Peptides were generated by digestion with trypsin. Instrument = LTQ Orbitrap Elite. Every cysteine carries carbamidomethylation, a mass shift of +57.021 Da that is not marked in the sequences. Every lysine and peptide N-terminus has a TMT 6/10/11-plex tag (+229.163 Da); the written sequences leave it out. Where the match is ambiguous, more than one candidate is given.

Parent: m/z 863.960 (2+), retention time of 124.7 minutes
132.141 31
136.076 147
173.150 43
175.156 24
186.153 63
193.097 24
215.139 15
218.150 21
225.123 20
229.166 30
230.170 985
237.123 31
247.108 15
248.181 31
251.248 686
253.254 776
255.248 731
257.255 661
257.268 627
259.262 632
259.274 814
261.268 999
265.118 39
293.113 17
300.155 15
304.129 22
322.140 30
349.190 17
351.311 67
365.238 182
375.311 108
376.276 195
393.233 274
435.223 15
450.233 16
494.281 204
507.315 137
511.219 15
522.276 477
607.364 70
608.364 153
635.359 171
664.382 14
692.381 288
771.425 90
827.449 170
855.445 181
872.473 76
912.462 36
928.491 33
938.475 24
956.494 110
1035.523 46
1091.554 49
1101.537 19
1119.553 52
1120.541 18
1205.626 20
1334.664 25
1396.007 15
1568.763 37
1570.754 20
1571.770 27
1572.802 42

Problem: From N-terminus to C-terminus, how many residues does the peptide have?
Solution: Length: 10 residues.

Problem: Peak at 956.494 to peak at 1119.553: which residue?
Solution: Taking the difference yields 163.059, in agreement with tyrosine (Y), residue mass 163.063.

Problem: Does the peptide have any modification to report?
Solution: No, none.

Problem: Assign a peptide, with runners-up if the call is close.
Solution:
- YELGYTYTMK | 99%

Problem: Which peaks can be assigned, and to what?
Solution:
ion	m/z
cleaved tag	230.170
b2	522.276
b4	692.381
b1	393.233
a2	494.281
y1	376.276
a1	365.238
b5	855.445
b3	635.359
a5	827.449
y3	608.364
Imm-Y	136.076
y2	507.315
b6	956.494
y4	771.425
y5	872.473
a3	607.364
b7	1119.553
a7	1091.554
a6	928.491
internal GYT	322.140
b6-H2O	938.475
internal GYT-H2O	304.129
b7-H2O	1101.537
internal LGYT	435.223
internal ELG	300.155
a4	664.382

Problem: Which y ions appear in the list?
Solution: y1, y2, y3, y4 and y5.

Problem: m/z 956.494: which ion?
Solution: m/z 956.494 is due to b6, that is, the first 6 residues (YELGYT), charge 1+.

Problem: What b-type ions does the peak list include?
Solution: b1, b2, b3, b4, b5, b6 and b7.